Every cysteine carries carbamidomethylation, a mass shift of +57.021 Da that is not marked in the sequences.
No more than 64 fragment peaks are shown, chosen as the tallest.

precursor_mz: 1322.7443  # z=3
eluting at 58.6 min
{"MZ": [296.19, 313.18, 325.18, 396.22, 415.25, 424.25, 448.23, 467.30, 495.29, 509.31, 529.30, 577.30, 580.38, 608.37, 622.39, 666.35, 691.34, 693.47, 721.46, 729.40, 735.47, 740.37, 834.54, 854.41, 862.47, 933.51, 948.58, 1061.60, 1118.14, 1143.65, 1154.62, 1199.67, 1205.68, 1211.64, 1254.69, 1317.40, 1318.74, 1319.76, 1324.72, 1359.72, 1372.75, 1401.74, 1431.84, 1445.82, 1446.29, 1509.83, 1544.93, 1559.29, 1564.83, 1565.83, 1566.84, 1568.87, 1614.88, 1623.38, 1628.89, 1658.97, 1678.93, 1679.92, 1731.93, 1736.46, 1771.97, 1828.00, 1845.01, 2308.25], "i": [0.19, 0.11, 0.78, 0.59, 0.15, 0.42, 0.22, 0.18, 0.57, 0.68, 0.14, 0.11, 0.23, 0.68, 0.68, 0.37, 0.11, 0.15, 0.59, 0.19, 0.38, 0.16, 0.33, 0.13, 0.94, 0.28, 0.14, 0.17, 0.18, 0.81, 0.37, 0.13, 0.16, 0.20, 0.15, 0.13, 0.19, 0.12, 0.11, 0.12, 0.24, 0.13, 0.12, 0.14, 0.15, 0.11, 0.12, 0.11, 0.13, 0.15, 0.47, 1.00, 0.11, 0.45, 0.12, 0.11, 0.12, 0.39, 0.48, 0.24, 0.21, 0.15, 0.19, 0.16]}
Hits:
  VPVQALLLNQELLLNPTHQIYPVTQPLAPVHNPISV | 0.99
Chemical formula: C184H297N47O50
Mass error: -0.8 ppm
Species: Homo sapiens
Precursor neutral mass: 3965.211 Da
Labelled peaks: y4 at 415.25, y5 at 529.30, y6 at 666.35, y8 at 862.47, y9 at 933.51, y11 at 1143.65, y13 at 1372.75, y15 at 1568.87, y16 at 1731.93, y17 at 1845.01, y21 at 2308.25, y21++ at 1154.62, y22++ at 1211.64, y24++ at 1324.72, y27++ at 1509.83, y28++ at 1566.84, y29++ at 1623.38, y30++ at 1679.92, y31++ at 1736.46, y32++ at 1771.97, b3 at 296.19, b4 at 424.25, b5 at 495.29, b6 at 608.37, b7 at 721.46, b8 at 834.54, b9 at 948.58, b11 at 1205.68, b13 at 1431.84, b14 at 1544.93, b15 at 1658.97, b19++ at 1061.60, b20++ at 1118.14, b21++ at 1199.67, y12-NH3 at 1254.69, y17-NH3 at 1828.00, y29-NH3++ at 1614.88, a5 at 467.30, a6 at 580.38, a7 at 693.47, internal QAL at 313.18, internal PVQ at 325.18, internal PVQA at 396.22, internal PVHN at 448.23, internal PVQAL at 509.31, internal PTHQI at 577.30, internal PVQALL at 622.39, internal PTHQIY at 740.37

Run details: Species: Homo sapiens. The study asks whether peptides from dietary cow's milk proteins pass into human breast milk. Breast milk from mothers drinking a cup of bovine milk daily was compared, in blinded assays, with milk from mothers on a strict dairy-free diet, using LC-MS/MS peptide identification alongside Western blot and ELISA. Sample details: material: breast milk. Precursor fragmentation: HCD.